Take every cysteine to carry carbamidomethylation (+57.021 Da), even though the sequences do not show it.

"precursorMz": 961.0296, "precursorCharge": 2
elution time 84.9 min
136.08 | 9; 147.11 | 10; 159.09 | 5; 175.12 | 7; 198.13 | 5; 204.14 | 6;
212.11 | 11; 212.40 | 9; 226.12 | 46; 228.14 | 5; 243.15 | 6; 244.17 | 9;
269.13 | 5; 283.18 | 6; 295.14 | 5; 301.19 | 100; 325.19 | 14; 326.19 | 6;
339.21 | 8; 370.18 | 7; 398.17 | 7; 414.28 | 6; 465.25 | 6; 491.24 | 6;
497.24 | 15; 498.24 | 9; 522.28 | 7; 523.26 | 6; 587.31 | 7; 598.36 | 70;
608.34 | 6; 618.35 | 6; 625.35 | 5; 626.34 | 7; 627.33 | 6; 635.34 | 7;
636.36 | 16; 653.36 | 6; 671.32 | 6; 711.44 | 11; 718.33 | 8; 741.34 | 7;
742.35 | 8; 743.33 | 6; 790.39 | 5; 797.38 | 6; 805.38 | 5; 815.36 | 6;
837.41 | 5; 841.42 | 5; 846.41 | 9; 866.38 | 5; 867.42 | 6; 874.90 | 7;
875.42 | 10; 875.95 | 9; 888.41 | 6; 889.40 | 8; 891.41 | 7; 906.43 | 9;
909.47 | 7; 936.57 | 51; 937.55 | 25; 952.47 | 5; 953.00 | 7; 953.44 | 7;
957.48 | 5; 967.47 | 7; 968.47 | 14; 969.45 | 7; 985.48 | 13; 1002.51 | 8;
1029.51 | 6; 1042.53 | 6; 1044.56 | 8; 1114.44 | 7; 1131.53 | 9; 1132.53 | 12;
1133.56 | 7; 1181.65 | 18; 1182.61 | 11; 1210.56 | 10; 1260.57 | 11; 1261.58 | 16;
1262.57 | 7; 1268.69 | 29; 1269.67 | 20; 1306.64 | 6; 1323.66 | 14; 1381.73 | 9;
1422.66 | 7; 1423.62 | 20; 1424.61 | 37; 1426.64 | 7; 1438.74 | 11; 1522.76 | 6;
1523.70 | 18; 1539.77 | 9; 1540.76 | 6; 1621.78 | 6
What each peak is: 147.11: y1 +K, 204.14: y2 +G, 301.19: y3 +P, 414.28: y4 +L, 598.36: y6 +PS, 711.44: y7 +L, 936.57: y10 +PGA, 1181.65: y13 +GGM, 1268.69: y14 +S, 1381.73: y15 +L, 1438.74: y16 +G, 875.95: y19++ +PNT, 653.36: b7, 985.48: b11, 1323.66: b15, 283.18: y3-H2O, 626.34: y14-NH3++, 465.25: b5-H2O, 522.28: b6-H2O, 523.26: b6-NH3, 635.34: b7-H2O, 837.41: b10-NH3, 967.47: b11-H2O, 968.47: b11-NH3, 1306.64: b15-NH3, 957.48: a11, 226.12: internal PGA, 339.21: internal PGAL
What it could be:
1) LGPNTGLSGGMPGALPSLPGK (prob. 0.99)
Chemical formula: C84H141N23O26S
Precursor error: +16.0 ppm
Backbone bonds with an ion: 12 of 20
Protein match: Mitochondrial import receptor subunit TOM22 homolog (TOMM22, Q9NS69)
Protein positions: 121-141
Taxon: Homo sapiens
Termini: one end was not made by the enzyme

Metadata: The sample analysed here came from Homo sapiens. Experimental condition: strain: HK-2; material: cells; treatment: sodium oxalate. Digestion protease: trypsin. The measurements used Q Exactive as the mass spectrometer and HCD for fragmentation.